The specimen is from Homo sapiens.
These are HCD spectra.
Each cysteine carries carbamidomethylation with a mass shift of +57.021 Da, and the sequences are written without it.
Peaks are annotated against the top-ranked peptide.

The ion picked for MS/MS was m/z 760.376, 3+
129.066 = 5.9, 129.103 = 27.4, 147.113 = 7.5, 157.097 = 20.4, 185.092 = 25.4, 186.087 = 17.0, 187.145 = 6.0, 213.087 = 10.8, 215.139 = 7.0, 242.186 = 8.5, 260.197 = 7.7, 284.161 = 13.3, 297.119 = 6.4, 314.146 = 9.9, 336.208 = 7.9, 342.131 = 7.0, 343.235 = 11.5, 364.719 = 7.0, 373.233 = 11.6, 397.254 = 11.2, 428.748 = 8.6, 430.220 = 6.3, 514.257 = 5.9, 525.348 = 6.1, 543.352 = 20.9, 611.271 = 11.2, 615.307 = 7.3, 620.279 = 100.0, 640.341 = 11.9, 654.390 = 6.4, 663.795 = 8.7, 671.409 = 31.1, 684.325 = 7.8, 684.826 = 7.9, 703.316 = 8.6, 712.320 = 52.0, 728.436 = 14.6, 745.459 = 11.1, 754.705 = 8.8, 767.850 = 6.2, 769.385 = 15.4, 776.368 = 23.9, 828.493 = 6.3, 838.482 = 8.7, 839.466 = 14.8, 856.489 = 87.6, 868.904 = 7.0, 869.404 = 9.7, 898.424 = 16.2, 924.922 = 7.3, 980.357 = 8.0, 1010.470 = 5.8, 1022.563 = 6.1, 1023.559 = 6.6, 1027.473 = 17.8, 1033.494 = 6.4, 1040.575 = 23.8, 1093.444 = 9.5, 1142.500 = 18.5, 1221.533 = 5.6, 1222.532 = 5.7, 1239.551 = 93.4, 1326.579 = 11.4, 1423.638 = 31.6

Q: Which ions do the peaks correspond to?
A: y1-H2O (129.10) | y1 (147.11) | PS-CO internal (157.10) | PS internal (185.09) | QG internal (186.09) | IT-CO internal (187.15) | PD internal (213.09) | IT internal (215.14) | b2 (242.19) | y2 (260.20) | QGQ internal (314.15) | b6++ (336.21) | PDE internal (342.13) | b3 (343.24) | b7++ (364.72) | y3 (397.25) | b8++ (428.75) | b5 (543.35) | y10-H2O++ (611.27) | y10++ (620.28) | y5 (640.34) | y11++ (663.80) | b6 (671.41) | y12-H2O++ (703.32) | y12++ (712.32) | b7 (728.44) | precursor-NH3+++ (754.71) | y6 (769.39) | a8 (828.49) | b8-H2O (838.48) | b8-NH3 (839.47) | b8 (856.49) | y7 (898.42) | b18++ (1010.47) | b10-H2O (1022.56) | b10-H2O M+1 (1023.56) | y8 (1027.47) | b10 (1040.58) | y9 (1142.50) | y10-H2O (1221.53) | y10-NH3 (1222.53) | y10 (1239.55) | y11 (1326.58) | y12 (1423.64)

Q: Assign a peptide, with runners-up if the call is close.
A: KITSLQGQPSPDEEENEHLK
How sure: 99%
Other contenders: none found

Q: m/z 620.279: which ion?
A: m/z 620.279 is y10++: the last 10 residues (PDEEENEHLK), charge 2+.

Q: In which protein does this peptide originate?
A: Cerebellar degeneration-related protein 2 (CDR2, Q01850), residues 180 to 199.

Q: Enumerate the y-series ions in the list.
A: y1, y2, y3, y5, y6, y7, y8, y9, y10, y11 and y12.